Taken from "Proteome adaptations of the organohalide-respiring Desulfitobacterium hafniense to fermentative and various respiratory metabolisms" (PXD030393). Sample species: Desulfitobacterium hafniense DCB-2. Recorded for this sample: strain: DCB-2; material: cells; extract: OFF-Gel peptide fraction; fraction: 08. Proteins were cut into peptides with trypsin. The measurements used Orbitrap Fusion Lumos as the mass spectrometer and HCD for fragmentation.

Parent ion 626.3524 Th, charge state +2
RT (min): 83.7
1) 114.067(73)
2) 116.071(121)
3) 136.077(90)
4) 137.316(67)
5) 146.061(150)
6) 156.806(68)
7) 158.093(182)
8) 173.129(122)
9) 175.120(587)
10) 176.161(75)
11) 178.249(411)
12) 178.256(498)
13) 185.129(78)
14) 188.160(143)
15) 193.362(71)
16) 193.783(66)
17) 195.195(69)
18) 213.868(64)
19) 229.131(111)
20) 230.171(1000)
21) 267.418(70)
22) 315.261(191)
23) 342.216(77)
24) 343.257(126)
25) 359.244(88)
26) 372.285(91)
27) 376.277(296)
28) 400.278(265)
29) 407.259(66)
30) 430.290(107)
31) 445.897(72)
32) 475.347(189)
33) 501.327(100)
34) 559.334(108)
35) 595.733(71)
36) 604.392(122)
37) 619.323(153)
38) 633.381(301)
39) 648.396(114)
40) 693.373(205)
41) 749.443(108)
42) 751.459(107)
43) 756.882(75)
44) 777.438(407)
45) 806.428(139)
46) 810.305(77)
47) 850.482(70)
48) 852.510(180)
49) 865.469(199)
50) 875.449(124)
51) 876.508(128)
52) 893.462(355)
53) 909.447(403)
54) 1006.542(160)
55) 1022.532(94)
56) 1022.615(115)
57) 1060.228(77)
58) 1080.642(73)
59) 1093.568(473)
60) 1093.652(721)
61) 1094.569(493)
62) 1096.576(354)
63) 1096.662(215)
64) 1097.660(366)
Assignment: (tmt)-LSEGW(kyn)SLAR
Est. probability: 90%
Next best: n/a
Elemental formula: C52[13C]4H91N14[15N]O17; Error: +6.4 ppm; Matched intensity: 35%; Bond coverage: 7 of 8; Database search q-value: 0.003; Protein match: Transcription antitermination protein NusB (nusB, B8FQ61); Organism: Desulfitobacterium hafniense; Observed mass: 1250.690 Da
Explained peaks:
y1-NH3	158.093
y1	175.120
y2-NH3	229.131
cleaved tag	230.171
a1	315.261
y3-NH3	342.216
b1	343.257
y3	359.244
b2	430.290
b3	559.334
y5-NH3	619.323
y6	693.373
b5	806.428
a6	865.469
b6-H2O	875.449
b6	893.462
y8	909.447
b7	1006.542